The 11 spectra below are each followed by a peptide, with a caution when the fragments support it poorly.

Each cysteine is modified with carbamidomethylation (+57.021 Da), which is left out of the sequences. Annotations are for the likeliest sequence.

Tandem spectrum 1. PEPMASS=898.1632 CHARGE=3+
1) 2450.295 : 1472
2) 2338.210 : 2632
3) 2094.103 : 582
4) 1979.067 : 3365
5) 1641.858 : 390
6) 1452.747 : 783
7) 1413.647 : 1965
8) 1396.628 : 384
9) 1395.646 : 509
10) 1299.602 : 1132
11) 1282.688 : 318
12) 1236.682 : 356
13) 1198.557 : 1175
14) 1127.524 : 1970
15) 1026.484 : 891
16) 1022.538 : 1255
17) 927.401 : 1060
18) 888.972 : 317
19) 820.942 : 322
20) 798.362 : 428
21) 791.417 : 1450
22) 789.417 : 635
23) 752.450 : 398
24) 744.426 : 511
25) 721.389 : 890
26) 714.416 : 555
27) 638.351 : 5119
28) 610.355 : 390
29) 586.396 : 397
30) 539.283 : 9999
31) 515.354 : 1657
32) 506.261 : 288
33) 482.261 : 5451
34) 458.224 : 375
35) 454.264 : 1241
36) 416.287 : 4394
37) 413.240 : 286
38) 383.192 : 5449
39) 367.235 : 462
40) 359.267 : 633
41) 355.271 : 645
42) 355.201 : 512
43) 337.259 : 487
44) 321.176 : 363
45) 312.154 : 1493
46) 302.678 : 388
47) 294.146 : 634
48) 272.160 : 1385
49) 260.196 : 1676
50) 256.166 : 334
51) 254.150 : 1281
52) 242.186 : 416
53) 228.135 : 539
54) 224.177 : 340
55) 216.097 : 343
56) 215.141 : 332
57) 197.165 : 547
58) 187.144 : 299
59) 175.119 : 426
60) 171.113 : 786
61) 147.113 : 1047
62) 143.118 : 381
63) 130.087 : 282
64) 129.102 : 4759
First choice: no peptide assigned
Observed mass: 2691.468 Da

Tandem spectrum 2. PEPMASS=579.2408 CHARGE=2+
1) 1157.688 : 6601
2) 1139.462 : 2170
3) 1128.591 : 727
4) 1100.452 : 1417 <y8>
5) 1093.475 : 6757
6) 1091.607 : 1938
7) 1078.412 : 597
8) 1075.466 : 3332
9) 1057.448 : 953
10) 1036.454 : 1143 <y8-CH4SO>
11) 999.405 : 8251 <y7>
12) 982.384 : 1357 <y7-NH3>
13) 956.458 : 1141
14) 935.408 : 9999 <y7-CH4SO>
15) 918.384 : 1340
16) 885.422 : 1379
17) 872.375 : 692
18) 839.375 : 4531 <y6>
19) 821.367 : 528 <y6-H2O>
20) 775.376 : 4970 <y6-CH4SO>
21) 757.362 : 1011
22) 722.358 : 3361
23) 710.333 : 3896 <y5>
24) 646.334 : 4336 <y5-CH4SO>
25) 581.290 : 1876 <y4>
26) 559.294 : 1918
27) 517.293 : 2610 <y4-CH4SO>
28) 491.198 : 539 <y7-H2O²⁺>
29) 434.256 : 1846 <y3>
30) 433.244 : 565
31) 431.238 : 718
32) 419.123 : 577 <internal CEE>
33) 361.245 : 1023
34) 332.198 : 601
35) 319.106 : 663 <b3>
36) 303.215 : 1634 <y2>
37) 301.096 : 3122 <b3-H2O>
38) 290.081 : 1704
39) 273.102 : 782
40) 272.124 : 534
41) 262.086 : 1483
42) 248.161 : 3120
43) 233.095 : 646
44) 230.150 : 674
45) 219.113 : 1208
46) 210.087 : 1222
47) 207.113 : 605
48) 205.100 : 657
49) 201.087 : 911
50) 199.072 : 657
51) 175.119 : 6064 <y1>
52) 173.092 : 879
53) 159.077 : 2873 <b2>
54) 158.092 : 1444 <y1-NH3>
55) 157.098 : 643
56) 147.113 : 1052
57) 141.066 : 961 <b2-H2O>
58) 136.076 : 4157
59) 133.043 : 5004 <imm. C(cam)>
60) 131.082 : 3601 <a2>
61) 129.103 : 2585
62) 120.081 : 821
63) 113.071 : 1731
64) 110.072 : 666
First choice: GTCEEM[+15.9949]MKR (0.95)
Monoisotopic mass: 1156.4675 Da | Precursor mass error: -0.4 ppm | Bond coverage: 8 of 8 | Observed mass: 1156.467 Da | Stretches of unproven order: none

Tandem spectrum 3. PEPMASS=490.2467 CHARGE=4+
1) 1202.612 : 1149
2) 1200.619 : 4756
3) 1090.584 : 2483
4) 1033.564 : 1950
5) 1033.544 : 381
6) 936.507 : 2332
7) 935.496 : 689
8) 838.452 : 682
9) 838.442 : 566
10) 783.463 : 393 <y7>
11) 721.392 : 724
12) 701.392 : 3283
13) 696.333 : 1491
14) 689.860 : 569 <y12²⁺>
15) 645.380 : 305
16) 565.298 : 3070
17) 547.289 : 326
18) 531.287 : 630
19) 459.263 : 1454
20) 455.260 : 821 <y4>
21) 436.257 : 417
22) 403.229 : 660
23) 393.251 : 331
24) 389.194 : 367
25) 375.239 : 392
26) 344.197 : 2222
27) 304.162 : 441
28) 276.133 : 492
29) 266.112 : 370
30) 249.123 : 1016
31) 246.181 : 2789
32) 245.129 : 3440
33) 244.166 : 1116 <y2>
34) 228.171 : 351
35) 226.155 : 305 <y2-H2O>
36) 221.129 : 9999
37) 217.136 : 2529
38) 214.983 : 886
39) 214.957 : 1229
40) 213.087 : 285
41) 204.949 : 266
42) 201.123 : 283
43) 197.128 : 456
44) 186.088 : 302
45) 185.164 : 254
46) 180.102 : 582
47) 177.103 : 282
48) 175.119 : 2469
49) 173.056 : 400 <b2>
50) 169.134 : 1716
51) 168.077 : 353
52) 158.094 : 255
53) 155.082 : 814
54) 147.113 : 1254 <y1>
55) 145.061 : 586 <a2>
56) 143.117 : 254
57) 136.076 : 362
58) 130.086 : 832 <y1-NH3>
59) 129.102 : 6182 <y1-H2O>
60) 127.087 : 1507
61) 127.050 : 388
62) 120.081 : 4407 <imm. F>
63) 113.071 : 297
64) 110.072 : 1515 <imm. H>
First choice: DGMKFPDM[+15.9949]VHSLKPNPK selected as M+1 (0.75)
Observed mass: 1956.958 Da (M+1 peak)

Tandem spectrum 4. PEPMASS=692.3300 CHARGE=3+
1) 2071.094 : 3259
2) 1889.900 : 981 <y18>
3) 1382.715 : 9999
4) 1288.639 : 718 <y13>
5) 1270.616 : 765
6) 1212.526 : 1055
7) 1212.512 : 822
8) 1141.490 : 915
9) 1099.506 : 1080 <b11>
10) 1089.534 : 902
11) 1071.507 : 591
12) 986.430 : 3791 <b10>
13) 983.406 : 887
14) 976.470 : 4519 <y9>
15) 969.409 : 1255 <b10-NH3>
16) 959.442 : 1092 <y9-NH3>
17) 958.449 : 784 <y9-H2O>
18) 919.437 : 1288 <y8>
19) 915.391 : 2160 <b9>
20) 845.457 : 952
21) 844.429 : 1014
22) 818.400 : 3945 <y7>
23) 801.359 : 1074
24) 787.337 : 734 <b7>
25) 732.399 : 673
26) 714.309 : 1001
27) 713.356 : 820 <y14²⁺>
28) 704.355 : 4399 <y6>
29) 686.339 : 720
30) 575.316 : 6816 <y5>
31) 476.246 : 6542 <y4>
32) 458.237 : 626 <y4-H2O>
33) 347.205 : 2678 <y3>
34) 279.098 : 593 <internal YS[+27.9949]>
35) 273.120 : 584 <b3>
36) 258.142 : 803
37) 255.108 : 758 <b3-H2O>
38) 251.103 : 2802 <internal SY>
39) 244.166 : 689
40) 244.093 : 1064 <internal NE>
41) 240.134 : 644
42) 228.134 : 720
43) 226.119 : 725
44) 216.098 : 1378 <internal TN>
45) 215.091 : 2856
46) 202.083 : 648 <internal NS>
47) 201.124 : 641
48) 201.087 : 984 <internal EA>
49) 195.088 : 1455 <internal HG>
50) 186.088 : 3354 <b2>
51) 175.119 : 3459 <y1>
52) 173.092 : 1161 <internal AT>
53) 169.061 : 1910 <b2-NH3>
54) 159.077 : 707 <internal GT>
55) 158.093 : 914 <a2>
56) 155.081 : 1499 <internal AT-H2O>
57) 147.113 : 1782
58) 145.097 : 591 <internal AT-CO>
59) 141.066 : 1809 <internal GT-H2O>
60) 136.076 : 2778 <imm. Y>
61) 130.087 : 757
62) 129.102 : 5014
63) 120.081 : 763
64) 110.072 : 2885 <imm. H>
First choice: ANSYS[+27.9949]VHGAALGTNEVEATR (0.85)
Monoisotopic mass: 2073.9716 Da | Precursor mass error: -1.6 ppm | Bond coverage: 14 of 19 | Observed mass: 2073.968 Da | Stretches of unproven order: A1-N2, Y4-V6, G8-A9, A18-T19

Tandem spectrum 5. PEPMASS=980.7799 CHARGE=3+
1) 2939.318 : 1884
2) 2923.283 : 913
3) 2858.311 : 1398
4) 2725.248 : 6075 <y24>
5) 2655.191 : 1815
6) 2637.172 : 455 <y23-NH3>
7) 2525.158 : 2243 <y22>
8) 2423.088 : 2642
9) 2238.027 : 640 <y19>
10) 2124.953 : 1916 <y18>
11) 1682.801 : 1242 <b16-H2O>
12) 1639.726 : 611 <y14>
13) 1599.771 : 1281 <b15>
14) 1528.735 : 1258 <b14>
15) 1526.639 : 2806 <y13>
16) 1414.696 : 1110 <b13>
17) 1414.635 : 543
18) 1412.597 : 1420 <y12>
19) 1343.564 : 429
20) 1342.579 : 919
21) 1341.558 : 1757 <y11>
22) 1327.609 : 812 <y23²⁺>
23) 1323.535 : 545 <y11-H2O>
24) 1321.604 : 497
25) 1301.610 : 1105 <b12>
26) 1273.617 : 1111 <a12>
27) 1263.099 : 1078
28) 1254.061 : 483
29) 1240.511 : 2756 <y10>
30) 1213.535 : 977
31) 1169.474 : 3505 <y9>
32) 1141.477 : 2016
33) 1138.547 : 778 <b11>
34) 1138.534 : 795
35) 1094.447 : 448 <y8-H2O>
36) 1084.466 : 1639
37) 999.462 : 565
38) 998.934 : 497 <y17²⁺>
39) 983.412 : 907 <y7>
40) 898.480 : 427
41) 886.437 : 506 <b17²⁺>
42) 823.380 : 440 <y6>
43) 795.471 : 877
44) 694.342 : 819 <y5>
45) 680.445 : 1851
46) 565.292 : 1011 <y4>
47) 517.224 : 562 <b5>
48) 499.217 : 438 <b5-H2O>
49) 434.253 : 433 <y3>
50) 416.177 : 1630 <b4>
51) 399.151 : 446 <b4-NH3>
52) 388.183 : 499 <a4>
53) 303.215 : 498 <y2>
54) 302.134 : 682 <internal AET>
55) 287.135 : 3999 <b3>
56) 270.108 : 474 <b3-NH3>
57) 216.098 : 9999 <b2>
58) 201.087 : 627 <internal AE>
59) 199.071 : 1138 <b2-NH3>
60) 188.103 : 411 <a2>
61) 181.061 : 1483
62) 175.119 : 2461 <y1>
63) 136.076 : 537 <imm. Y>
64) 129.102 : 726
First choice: SQAETGEIKGHYLNATAGT[+27.9949]CEEMMKR (0.80)
Observed mass: 2939.318 Da

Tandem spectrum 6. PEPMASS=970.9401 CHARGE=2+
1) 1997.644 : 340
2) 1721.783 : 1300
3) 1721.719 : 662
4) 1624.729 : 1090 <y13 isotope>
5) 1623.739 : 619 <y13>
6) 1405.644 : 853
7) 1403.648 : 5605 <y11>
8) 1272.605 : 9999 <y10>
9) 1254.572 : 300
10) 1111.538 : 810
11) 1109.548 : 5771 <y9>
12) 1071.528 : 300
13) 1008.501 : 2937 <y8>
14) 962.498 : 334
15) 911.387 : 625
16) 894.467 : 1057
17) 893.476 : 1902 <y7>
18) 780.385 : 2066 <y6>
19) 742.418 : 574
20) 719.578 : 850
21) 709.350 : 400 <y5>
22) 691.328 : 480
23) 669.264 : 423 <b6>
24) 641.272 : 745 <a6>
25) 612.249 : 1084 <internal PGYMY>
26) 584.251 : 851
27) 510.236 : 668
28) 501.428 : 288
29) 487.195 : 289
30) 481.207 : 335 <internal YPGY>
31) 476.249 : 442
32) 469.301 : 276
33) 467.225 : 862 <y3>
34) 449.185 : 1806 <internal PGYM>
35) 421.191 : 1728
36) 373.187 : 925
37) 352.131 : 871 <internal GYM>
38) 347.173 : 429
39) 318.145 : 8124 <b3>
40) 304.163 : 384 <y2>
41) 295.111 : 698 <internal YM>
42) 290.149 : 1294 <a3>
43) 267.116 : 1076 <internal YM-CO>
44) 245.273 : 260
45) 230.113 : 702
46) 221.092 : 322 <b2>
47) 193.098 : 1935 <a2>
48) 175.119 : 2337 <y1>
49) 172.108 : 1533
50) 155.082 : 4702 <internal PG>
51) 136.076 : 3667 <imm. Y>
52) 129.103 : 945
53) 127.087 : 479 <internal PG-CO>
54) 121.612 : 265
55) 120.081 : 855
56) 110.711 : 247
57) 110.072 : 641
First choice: GYPGYMYTDLAT[+27.9949]IYER (0.85)
Monoisotopic mass: 1939.8662 Da | Precursor mass error: -0.3 ppm | Bond coverage: 12 of 15 | Observed mass: 1939.866 Da | Stretches of unproven order: G1-Y2, G4-Y5, T12-I13

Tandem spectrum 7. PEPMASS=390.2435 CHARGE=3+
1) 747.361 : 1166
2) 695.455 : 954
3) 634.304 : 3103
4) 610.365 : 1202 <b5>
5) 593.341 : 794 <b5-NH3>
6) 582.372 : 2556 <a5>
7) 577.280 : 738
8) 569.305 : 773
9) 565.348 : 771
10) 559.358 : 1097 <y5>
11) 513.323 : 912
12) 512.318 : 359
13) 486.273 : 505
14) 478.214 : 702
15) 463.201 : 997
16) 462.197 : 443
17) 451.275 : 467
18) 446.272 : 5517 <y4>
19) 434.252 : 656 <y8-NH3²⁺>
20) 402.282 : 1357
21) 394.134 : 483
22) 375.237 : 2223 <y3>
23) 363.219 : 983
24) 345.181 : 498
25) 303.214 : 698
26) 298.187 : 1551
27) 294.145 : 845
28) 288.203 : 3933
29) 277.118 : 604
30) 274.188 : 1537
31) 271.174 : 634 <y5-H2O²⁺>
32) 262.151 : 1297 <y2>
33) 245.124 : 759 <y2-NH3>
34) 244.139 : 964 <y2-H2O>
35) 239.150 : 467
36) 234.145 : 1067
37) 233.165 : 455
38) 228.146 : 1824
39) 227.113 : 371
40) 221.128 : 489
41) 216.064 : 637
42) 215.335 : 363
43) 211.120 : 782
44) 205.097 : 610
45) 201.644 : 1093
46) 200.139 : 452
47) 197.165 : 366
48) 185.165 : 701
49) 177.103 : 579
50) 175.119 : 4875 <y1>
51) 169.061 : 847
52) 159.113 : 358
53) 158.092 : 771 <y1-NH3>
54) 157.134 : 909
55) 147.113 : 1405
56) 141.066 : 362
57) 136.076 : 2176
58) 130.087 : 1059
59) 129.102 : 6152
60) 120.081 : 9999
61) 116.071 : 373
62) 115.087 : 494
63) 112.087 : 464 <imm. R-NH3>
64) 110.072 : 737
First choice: KRPS[+27.9949]ILALSR (0.85)
Monoisotopic mass: 1167.7088 Da | Precursor mass error: -0.1 ppm | Bond coverage: 5 of 9 | Observed mass: 1167.709 Da | Stretches of unproven order: K1-I5

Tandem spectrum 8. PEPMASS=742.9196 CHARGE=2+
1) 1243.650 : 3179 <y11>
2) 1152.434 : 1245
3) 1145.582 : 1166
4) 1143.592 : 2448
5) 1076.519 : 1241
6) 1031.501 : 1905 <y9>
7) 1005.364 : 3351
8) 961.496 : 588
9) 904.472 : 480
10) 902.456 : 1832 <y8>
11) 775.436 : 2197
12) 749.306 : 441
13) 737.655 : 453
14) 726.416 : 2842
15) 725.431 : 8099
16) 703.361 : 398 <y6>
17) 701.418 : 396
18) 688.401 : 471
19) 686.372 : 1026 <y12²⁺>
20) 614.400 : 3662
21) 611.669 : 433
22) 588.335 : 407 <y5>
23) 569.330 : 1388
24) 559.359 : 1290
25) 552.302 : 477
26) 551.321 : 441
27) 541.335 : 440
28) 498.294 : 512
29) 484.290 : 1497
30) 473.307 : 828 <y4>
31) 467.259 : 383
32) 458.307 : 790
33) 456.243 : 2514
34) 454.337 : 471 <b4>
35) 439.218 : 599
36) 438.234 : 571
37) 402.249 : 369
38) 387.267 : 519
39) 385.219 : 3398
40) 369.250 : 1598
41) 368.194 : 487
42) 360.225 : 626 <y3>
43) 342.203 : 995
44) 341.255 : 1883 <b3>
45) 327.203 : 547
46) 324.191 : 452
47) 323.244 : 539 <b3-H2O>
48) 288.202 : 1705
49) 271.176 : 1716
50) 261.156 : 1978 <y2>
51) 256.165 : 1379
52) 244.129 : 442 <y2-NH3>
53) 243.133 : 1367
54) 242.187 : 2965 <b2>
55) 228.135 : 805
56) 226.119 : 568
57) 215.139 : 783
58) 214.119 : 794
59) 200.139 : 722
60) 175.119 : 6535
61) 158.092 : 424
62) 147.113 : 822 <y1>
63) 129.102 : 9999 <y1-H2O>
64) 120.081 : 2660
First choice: IKVLQ[+0.9840]AQDDLVNK (0.95)
Monoisotopic mass: 1483.8246 Da | Precursor mass error: +0.0 ppm | Bond coverage: 11 of 12 | Observed mass: 1483.825 Da | Stretches of unproven order: A6-Q7

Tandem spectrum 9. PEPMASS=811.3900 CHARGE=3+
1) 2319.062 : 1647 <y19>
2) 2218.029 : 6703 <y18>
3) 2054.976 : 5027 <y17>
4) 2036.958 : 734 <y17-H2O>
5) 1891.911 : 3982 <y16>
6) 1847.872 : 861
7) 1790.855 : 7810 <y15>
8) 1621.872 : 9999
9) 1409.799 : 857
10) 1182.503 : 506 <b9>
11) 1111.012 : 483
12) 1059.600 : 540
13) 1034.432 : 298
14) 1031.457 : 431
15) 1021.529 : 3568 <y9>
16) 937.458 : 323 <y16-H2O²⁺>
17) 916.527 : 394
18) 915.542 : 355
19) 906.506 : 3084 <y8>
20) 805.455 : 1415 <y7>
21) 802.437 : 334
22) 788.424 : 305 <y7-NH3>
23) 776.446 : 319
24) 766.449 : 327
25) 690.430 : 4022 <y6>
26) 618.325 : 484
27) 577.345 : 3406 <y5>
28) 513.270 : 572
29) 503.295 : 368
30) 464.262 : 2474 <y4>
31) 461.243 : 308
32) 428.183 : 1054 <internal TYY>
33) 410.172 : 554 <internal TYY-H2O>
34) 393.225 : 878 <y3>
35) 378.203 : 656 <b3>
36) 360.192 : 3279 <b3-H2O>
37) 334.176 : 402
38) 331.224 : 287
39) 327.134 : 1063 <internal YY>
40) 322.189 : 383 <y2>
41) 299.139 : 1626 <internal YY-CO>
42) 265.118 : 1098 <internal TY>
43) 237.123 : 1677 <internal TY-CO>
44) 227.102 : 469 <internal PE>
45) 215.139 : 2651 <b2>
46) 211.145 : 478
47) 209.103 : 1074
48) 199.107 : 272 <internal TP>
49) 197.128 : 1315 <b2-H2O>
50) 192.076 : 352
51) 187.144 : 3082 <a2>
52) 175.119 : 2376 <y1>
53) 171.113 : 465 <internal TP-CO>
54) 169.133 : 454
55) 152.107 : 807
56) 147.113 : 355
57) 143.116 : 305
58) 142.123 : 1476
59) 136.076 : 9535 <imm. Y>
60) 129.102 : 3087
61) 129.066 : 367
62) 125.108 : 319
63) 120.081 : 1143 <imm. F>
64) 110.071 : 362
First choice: LTYYTPEYETKDTDILAAFR + a sodium ion in place of a proton (+21.982 Da) (site open) (0.90)
Observed mass: 2431.148 Da

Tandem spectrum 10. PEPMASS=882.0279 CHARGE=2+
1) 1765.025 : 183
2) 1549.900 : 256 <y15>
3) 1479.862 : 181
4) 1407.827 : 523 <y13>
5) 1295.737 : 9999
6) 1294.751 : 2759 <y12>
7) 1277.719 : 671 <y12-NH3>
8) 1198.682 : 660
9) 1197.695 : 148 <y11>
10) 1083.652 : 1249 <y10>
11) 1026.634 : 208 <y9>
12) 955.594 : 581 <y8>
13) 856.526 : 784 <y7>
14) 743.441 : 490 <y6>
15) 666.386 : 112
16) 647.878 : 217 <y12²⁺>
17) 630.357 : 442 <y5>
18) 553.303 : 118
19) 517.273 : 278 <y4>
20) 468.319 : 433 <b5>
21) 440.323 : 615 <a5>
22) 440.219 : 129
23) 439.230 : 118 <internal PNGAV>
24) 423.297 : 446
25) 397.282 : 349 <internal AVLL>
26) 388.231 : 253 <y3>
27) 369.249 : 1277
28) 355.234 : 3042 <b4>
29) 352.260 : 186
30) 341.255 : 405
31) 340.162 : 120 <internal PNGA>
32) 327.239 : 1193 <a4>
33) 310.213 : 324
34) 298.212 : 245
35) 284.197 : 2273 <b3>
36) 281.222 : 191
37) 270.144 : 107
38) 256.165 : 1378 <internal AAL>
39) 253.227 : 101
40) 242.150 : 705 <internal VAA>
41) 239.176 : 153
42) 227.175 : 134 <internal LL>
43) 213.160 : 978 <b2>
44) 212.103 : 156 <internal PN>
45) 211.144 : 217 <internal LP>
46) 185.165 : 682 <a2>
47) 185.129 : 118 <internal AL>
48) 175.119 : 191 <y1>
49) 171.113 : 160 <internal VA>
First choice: LVAALPNGAVLLLENVR selected as M+1 (0.65); else LVAALPN[+0.9840]GAVLLLENVR (0.20)
Observed mass: 1762.041 Da (M+1 peak)

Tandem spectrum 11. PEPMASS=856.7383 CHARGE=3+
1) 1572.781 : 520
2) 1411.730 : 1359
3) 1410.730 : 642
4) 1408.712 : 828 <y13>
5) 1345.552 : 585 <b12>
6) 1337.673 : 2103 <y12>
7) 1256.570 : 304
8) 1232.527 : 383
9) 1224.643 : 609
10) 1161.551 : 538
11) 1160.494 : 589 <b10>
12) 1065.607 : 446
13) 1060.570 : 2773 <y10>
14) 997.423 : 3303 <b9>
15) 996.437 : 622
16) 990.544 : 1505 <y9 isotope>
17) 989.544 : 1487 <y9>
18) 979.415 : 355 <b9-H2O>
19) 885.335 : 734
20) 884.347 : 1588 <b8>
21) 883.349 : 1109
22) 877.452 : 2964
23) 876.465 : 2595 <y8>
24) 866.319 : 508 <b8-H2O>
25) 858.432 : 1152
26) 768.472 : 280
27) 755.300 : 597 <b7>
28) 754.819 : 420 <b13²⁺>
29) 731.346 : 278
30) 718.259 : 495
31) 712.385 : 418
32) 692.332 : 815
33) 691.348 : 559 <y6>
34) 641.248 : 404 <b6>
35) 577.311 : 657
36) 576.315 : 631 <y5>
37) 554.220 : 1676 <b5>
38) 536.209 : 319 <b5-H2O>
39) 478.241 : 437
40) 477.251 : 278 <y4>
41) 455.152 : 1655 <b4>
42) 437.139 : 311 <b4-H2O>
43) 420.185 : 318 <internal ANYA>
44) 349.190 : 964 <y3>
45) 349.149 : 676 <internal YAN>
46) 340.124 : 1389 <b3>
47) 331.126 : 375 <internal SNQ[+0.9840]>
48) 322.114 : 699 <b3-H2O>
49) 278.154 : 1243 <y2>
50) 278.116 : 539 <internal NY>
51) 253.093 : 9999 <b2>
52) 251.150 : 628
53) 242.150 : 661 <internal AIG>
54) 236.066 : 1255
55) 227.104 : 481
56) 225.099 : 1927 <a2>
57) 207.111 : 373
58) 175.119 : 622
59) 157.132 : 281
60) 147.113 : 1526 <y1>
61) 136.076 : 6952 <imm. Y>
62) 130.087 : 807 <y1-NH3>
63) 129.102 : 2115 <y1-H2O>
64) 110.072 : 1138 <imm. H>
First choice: DHSDVSNQ[+0.9840]LYANYAIGKDVQAMK (0.60); else DHSDVSN[+0.9840]QLYANYAIGKDVQAMK (0.10); else DHSDVSNQLYAN[+0.9840]YAIGKDVQAMK (0.05)
Observed mass: 2567.193 Da

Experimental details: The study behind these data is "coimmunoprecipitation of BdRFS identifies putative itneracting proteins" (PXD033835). Origin (species): Brachypodium distachyon. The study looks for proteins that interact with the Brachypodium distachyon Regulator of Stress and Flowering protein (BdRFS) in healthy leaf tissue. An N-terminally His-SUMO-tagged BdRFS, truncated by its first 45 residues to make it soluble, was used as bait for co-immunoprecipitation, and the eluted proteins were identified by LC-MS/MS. Digestion enzyme: trypsin. Instrument = Q Exactive HF. The software merged each recognised isotope cluster into one peak at charge 1.